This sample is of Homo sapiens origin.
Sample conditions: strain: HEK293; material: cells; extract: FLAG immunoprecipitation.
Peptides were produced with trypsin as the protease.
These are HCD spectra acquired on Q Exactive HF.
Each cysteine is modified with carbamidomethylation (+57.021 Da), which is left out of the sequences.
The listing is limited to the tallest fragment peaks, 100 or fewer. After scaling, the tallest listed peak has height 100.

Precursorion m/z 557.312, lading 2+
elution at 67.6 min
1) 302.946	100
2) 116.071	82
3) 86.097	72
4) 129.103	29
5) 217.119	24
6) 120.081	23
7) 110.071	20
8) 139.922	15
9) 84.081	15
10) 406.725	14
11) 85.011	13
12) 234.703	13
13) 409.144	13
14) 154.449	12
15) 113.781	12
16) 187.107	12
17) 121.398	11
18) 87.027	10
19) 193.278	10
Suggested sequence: VSPLNLSSVTP
Est. probability: 0.90
Modified residues: none | Formula: C49H84N12O17 | Calculated mass: 1112.6077 Da | Matched intensity: 38% | Bond coverage: 3 of 10 | Organism: Homo sapiens | Measured neutral mass: 1112.609 Da
Peak assignments: imm(L/I) at 86.097; y1 at 116.071; b2 at 187.107; y2 at 217.119